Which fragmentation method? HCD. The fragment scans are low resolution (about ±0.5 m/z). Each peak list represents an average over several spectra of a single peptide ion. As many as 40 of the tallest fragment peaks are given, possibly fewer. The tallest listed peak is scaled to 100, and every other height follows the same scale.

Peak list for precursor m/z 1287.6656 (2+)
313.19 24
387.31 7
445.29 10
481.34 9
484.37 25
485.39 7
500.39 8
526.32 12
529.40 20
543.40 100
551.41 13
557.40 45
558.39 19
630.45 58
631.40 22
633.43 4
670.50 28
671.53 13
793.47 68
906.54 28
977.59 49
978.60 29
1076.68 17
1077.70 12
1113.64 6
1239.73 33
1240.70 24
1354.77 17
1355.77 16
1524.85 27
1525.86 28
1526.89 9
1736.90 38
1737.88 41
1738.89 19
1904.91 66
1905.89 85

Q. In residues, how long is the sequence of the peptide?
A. 24 amino acid residues.

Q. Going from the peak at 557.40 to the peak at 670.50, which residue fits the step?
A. Taking the difference yields 113.10, in agreement with leucine or isoleucine (L/I), residue mass 113.08.

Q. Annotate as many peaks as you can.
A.
- 543.40: y5
- 630.45: y6
- 793.47: y7
- 906.54: y8
- 977.59: y9
- 1076.68: y10
- 1239.73: y11
- 1354.77: y12
- 1524.85: y14
- 1736.90: y16
- 1904.91: y18
- 500.39: b4
- 557.40: b5
- 670.50: b6
- 1113.64: b21++
- 526.32: y5-NH3
- 529.40: a5
- 558.39: b5 M+1
- 631.40: y6 M+1
- 671.53: b6 M+1
- 978.60: y9 M+1
- 1077.70: y10 M+1
- 1240.70: y11 M+1
- 1355.77: y12 M+1
- 1525.86: y14 M+1
- 1737.88: y16 M+1
- 1905.89: y18 M+1

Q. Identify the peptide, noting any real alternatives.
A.
* IIWSGLPAPDGLDYVAIYSPPSSR - very high

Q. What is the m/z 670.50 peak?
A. m/z: 670.50 | Ion: b6 | Description: the first 6 residues (IIWSGL), charge 1+

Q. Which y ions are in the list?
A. y5, y6, y7, y8, y9, y10, y11, y12, y14, y16 and y18.

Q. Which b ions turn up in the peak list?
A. b4, b5, b6 and b21.

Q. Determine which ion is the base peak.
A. m/z 543.40 is identified as y5, representing the last 5 residues (PPSSR), charge 1+.